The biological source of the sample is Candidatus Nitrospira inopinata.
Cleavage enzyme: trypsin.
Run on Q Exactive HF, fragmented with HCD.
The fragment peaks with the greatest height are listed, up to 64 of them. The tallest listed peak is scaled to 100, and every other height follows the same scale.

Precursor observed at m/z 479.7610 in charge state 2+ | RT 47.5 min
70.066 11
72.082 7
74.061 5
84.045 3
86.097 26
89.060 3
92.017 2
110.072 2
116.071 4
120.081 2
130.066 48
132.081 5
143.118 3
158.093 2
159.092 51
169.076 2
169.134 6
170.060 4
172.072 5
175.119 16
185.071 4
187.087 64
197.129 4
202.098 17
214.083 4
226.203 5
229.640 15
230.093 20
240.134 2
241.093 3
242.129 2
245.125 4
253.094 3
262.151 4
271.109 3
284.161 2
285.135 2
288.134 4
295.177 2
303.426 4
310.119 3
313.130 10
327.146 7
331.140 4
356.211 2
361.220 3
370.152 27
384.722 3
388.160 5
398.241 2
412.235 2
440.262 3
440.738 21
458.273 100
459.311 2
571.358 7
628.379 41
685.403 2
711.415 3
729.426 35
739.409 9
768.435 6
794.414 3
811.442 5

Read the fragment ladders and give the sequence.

Precursor record: m/z 479.7610 | charge 2+ | neutral mass 957.507 Da.

We read the y series from the C-terminus, starting from water plus a proton (19.018):
y1 175.119: +156.101 = R
y2 262.151: +87.032 = S
y3 361.220: +99.069 = V
y4 458.273: +97.053 = P
y5 571.358: +113.085 = L/I
y6 628.379: +57.021 = G
y7 729.426: +101.047 = T
MH+ exceeds the last y ion by 229.09, corresponding to a gap (could be D + N, or Q + T, in either order)

b ladder as read from the N-terminus, with a proton (1.007) as the base:
b 230.093: +229.086 = a gap (could be D + N, in either order)
b 331.140: +101.047 = T
b 388.160: +57.020 = G

So far the sequence reads (229.086 Da)TGLPVSR, with masses in place of the unread parts. Read L as L or I.

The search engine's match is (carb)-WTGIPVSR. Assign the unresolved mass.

229.086 Da is (carb)-W, whose residues add up to 229.085.
Peptide mass: 957.503 Da (calculated).

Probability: 90%
What each peak is: 70.066 is imm P | 72.082 is imm V | 74.061 is imm T | 86.097 is imm L/I | 158.093 is y1-NH3 | 159.092 is imm W | 169.134 is PV-CO internal | 175.119 is y1 | 197.129 is PV internal | 202.098 is a1 | 229.640 is y4++ | 230.093 is b1 | 245.125 is y2-NH3 | 262.151 is y2 | 284.161 is PVS internal | 313.130 is b2-H2O | 331.140 is b2 | 356.211 is y7-H2O++ | 361.220 is y3 | 370.152 is b3-H2O | 388.160 is b3 | 440.262 is y4-H2O | 458.273 is y4 | 571.358 is y5 | 628.379 is y6 | 711.415 is y7-H2O | 729.426 is y7